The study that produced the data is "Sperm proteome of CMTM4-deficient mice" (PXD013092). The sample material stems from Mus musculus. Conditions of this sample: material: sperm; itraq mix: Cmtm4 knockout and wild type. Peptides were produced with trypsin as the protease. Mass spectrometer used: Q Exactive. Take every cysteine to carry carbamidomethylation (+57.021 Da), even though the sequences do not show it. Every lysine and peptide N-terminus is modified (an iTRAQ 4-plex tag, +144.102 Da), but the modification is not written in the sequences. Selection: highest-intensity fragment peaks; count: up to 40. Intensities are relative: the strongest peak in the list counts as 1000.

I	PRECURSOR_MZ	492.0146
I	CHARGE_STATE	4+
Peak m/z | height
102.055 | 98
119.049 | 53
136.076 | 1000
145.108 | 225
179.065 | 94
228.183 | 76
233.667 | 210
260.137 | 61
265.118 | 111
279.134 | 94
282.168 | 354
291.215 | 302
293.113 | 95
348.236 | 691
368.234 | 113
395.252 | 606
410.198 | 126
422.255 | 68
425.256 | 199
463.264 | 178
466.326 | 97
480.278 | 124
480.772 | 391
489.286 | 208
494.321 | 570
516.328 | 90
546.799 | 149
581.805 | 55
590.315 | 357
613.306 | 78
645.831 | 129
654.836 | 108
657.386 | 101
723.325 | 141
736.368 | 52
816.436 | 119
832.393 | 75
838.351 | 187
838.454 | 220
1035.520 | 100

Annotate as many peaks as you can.
y1 291.215 | y2 348.236 | y3 463.264 | y4²⁺ 368.234 | y5²⁺ 425.256 | y6²⁺ 489.286 | y7²⁺ 546.799 | y8²⁺ 590.315 | y9²⁺ 654.836 | y10²⁺ 736.368 | b1 282.168 | b2 395.252 | b3 494.321 | b4 657.386 | y6-H2O²⁺ 480.278 | y6-NH3²⁺ 480.772 | y8-NH3²⁺ 581.805 | y9-H2O²⁺ 645.831 | a3 466.326 | int. YE-CO 265.118 | int. YE 293.113 | immonium E 102.055 | immonium Y 136.076 | tag ion 145.108

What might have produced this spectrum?
- HLVYESDQNKDGK, probability 99%